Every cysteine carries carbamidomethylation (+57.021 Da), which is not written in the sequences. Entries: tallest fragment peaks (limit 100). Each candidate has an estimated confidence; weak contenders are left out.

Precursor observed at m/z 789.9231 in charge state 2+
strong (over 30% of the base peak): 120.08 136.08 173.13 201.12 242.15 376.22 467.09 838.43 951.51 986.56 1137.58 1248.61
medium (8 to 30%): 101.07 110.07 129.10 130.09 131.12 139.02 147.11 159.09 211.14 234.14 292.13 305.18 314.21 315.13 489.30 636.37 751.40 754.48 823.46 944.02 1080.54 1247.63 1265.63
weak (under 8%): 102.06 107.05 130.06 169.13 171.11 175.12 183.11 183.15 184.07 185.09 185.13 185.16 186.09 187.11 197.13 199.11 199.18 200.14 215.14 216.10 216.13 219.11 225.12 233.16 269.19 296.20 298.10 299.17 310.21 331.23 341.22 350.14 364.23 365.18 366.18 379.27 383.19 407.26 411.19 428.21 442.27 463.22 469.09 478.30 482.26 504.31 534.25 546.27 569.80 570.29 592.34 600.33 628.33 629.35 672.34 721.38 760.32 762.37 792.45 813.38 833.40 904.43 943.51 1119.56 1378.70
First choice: SLLQGELSDFLAASK (confidence 99%)
Formula: C70H115N17O24
Calculated mass: 1577.8301 Da
Precursor mass error: +1.0 ppm
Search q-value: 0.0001
Source protein: Protein S100-A1 isoform X1 (s100a1, A0AC58HGB7)
Protein positions: 36-50
Taxon: Danio rerio
Order not shown by the fragments: S1-L2, G5-E6
Peak assignments: Imm-Q at 101.07 | Imm-E at 102.06 | Imm-F at 120.08 | y1-H2O at 129.10 | y1-NH3 at 130.09 | y1 at 147.11 | a2 at 173.13 | b2-H2O at 183.11 | int LA at 185.13 | int QG at 186.09 | b2 at 201.12 | y2-H2O at 216.13 | y2 at 234.14 | int LQ at 242.15 | b3-H2O at 296.20 | int LQG at 299.17 | y3 at 305.18 | b3 at 314.21 | int QGE at 315.13 | int SDF at 350.14 | y4 at 376.22 | int LQGE at 428.21 | b4 at 442.27 | int LSDF at 463.22 | b5-NH3 at 482.26 | y5 at 489.30 | a6 at 600.33 | b6 at 628.33 | y6 at 636.37 | y7 at 751.40 | y8 at 838.43 | y9 at 951.51 | y11-H2O at 1119.56 | y11 at 1137.58 | y12-H2O at 1247.63 | y12-NH3 at 1248.61 | y12 at 1265.63

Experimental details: Sample from Danio rerio. For digestion, trypsin was used. Source instrument: Q Exactive. Fragments with a clear isotope pattern were recalculated as singly charged ions.